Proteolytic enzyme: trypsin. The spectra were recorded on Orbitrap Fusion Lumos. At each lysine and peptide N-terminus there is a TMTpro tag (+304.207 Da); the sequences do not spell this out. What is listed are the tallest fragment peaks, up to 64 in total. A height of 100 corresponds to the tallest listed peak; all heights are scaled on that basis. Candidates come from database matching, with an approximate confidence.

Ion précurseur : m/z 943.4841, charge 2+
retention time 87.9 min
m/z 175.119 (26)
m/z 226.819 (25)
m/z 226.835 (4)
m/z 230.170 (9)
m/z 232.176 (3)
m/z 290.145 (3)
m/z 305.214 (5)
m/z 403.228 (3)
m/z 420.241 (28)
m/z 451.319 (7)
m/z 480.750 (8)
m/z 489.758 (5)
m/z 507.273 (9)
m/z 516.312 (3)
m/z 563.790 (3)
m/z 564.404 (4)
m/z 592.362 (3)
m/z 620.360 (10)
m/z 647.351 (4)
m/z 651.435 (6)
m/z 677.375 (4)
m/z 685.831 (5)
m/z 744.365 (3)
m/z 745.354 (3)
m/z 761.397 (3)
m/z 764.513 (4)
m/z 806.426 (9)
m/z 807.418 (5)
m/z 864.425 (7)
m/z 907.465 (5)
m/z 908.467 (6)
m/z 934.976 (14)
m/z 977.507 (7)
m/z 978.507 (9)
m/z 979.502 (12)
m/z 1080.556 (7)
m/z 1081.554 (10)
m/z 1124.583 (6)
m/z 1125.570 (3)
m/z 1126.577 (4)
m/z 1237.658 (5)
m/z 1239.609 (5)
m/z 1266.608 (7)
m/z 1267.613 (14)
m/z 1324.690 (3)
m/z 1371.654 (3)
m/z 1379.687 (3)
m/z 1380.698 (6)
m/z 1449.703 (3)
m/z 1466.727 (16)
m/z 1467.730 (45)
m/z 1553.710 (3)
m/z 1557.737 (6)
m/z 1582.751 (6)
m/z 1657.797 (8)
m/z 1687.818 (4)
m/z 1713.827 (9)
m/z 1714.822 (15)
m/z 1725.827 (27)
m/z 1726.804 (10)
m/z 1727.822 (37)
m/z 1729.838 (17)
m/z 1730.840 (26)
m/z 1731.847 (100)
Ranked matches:
1. DSLGETAFNMLLDR - almost certain, 99%
PTMs: only the fixed ones
Theoretical neutral mass: 1884.9576 Da
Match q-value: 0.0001
Observed mass: 1884.954 Da
Residues whose order the peaks leave open: none
Marked peaks: 175.119 y1; 290.145 y2; 305.214 tag ion; 403.228 y3; 420.241 b1; 507.273 b2; 516.312 y4; 592.362 a3; 620.360 b3; 647.351 y5; 677.375 b4; 744.365 y6-NH3; 761.397 y6; 806.426 b5; 907.465 b6; 908.467 y7; 934.976 precursor-NH3^2; 978.507 b7; 979.502 y8; 1080.556 y9; 1125.570 b8; 1126.577 b8 isotope; 1239.609 b9; 1266.608 y11; 1379.687 y12; 1449.703 y13-NH3; 1466.727 y13